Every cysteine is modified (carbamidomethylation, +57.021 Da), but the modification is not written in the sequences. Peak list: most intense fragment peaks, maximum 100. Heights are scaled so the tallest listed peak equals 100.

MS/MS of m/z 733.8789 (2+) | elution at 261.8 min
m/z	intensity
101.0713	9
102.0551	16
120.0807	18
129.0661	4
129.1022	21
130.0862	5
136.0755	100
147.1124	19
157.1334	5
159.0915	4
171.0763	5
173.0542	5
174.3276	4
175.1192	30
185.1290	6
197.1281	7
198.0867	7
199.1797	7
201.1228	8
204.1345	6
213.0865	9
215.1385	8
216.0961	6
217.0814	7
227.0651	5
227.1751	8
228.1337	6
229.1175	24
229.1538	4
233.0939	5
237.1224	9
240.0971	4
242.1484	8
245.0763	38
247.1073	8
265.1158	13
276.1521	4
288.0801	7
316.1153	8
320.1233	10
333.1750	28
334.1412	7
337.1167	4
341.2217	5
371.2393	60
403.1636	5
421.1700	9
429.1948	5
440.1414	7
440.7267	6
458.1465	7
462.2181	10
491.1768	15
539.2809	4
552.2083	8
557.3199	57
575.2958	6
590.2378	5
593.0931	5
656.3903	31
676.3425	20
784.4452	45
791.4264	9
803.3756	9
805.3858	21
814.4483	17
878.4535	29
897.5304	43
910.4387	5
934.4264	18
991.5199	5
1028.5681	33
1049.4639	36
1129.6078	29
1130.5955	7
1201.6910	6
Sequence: SSYTMLQVWPVR
Confidence in the match: 99%
Modified residues: none | Chemical formula: C67H103N17O18S | Theoretical neutral mass: 1465.7388 Da | Precursor mass error: +3.0 ppm | Cleavages seen: 8 of 11 | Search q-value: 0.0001 | Residues whose order the peaks leave open: S1-Y3, P10-V11
Peaks accounted for: 136.0755 is imm(Y) | 371.2393 is y3 | 557.3199 is y4 | 784.4452 is y6 | 897.5304 is y7 | 1028.5681 is y8 | 656.3903 is y5 | 175.1192 is y1 | 1129.6078 is y9 | 265.1158 is YT internal | 320.1233 is b3-H2O | 421.1700 is b4-H2O | 101.0713 is imm(Q) | 237.1224 is YT-CO internal | 552.2083 is b5-H2O | 242.1484 is LQ internal | 247.1073 is YT-H2O internal | 197.1281 is PV internal | 228.1337 is QV internal | 910.4387 is b8 | 233.0939 is TM internal | 159.0915 is imm(W)

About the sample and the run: This one is from Trichoplax sp. H2. The sample: material: whole animals. Digestion enzyme: trypsin. MS2 spectra: HCD, acquired on Q Exactive.